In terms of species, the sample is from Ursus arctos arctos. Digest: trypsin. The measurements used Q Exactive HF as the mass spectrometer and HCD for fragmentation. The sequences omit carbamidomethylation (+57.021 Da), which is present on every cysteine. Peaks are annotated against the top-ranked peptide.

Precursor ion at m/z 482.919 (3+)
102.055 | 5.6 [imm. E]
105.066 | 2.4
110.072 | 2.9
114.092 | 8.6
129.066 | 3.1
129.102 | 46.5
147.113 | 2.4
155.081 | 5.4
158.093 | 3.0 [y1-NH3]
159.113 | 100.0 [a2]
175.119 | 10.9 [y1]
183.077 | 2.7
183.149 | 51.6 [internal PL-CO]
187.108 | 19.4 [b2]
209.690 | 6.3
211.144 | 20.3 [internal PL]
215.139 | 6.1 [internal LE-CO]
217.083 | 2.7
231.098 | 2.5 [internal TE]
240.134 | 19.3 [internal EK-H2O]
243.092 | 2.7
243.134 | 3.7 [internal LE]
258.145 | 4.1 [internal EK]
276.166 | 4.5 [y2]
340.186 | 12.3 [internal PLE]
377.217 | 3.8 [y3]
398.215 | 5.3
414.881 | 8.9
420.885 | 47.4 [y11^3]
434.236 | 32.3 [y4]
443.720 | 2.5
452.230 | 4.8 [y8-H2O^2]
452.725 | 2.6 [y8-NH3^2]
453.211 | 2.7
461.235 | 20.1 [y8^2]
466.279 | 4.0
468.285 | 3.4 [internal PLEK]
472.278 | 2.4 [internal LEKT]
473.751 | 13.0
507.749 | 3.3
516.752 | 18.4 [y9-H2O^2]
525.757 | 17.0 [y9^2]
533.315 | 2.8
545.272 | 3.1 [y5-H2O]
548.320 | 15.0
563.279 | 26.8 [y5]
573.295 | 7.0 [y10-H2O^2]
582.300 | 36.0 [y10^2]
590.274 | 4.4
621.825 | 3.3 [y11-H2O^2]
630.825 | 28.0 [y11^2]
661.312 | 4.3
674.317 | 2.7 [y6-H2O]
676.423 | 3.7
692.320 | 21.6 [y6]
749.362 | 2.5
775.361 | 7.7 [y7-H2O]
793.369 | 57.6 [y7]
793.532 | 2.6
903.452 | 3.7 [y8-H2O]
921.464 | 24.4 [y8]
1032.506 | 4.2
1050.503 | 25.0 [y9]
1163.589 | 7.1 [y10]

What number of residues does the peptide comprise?
The peptide is 13 residues long.

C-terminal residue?
The residue is arginine (R).

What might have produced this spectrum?
SVPLEKTEEGTTR
Confidence: confident, 99%